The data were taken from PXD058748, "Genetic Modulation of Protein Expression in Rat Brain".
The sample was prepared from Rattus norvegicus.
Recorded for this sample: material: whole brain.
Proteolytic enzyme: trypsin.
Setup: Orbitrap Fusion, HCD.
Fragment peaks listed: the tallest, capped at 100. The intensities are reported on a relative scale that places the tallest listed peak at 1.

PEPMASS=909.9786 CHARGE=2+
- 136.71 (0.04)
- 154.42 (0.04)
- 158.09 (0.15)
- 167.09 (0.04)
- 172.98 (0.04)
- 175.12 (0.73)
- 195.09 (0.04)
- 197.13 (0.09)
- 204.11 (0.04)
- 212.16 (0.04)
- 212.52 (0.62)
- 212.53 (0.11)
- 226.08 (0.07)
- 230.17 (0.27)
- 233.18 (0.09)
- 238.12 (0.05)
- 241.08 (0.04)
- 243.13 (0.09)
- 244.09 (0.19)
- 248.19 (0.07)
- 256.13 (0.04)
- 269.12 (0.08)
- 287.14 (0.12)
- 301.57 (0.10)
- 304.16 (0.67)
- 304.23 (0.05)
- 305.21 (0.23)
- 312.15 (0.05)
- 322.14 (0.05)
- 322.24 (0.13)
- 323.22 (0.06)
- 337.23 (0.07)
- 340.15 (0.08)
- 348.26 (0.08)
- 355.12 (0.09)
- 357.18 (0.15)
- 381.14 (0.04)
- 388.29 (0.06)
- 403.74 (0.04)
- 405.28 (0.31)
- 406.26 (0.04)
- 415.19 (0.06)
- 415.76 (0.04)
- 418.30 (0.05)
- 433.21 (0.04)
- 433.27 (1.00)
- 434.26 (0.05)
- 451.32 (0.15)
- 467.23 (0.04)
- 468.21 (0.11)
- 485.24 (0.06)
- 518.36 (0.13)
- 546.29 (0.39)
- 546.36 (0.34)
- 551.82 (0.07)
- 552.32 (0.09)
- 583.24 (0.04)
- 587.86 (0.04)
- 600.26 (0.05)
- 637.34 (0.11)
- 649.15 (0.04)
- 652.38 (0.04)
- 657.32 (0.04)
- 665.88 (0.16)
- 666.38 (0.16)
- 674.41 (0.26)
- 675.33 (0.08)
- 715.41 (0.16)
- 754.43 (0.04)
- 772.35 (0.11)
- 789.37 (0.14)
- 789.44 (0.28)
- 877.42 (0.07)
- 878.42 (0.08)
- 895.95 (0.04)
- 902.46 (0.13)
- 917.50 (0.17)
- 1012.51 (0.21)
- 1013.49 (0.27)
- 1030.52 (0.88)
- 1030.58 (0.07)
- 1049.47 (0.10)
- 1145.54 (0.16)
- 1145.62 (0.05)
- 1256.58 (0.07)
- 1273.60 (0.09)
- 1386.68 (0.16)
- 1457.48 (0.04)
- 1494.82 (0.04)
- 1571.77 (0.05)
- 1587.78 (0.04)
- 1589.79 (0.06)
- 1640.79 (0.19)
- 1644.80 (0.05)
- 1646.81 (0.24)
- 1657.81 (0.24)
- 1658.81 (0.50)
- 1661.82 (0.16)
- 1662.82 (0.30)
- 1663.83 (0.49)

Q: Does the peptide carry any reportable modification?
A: Yes, the peptide bears a TMTpro tag on the N-terminus.

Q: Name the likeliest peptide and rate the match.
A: (tmtpro)-QIQDQLNELEER
Certainty: 99%
Could also be: none

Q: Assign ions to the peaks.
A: y1-NH3 = 158.09, y1 = 175.12, EL internal = 243.13, QD internal = 244.09, y2-NH3 = 287.14, y2 = 304.16, whole tag = 305.21, IQD internal = 357.18, a1 = 405.28, y3-H2O = 415.19, y3 = 433.21, b1 = 433.27, IQDQ internal = 485.24, a2 = 518.36, y4 = 546.29, b2 = 546.36, y5-H2O = 657.32, b3 = 674.41, y5 = 675.33, y6-NH3 = 772.35, y6 = 789.37, b4 = 789.44, y7 = 902.46, b5 = 917.50, y8-H2O = 1012.51, y8-NH3 = 1013.49, y8 = 1030.52, b6 = 1030.58, y9 = 1145.54, y10-NH3 = 1256.58, y10 = 1273.60, y11 = 1386.68

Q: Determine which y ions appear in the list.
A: y1, y2, y3, y4, y5, y6, y7, y8, y9, y10 and y11.